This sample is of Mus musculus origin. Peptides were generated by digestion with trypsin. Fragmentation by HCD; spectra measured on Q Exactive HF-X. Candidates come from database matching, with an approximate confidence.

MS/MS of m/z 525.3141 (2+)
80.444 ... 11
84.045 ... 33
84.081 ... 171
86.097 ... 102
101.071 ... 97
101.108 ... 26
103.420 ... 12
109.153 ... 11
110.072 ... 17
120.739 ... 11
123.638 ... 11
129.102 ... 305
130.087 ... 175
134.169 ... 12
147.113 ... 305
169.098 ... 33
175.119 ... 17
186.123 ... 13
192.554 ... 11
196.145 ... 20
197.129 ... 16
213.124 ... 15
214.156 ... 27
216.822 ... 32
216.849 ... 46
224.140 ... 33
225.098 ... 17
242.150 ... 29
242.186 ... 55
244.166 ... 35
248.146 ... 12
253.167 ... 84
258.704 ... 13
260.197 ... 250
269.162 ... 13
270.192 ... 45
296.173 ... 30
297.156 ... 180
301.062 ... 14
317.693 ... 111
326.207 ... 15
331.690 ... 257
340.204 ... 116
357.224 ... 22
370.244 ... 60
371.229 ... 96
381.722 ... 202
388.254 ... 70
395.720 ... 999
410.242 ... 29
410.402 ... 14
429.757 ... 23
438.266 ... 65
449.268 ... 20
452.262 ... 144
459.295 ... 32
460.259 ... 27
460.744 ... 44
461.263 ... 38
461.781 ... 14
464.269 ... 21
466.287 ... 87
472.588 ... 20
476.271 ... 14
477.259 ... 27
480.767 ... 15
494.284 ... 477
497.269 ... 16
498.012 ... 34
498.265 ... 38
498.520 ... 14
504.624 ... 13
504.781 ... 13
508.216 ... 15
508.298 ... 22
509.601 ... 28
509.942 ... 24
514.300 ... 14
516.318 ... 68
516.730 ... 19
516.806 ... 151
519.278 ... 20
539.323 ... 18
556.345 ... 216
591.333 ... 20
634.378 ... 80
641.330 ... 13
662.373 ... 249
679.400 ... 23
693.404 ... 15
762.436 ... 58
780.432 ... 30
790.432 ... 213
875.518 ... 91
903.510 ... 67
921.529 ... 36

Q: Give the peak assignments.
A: 395.720 b7 2+, 494.284 b4, 129.102 y1-H2O, 147.113 y1, 331.690 b6 2+, 260.197 y2, 662.373 b6, 556.345 y5, 790.432 b7, 297.156 PAQ internal, 130.087 y1-NH3, 84.081 imm(K-NH3), 516.806 prec-NH3 2+, 452.262 b8 2+, 86.097 imm(L/I), 101.071 imm(Q), 371.229 y3-NH3, 875.518 a8, 466.287 a4, 253.167 b2-NH3, 634.378 a6, 388.254 y3, 903.510 b8, 370.244 y3-H2O, 762.436 a7, 242.186 y2-H2O, 270.192 b2, 169.098 PA internal, 84.045 imm(Q-NH3), 459.295 y4, 296.173 b5 2+, 780.432 y7, 410.242 PAQL internal, 242.150 QL internal, 460.259 y8-NH3 2+, 214.156 QL-CO internal, 477.259 b4-NH3, 101.108 imm(K), 357.224 b3, 591.333 b5, 539.323 y5-NH3, 225.098 SH internal, 110.072 imm(H), 693.404 y6, 476.271 b4-H2O

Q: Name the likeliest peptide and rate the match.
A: LRSHPAQLK [0.99]

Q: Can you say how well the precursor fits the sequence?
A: The calculated value is m/z 525.3144, and the resulting error is -0.5 ppm.

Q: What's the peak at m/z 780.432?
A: Peak at m/z 780.432, assigned y7: the last 7 residues (SHPAQLK), charge 1+.

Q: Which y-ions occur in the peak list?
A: y1, y2, y3, y4, y5, y6 and y7.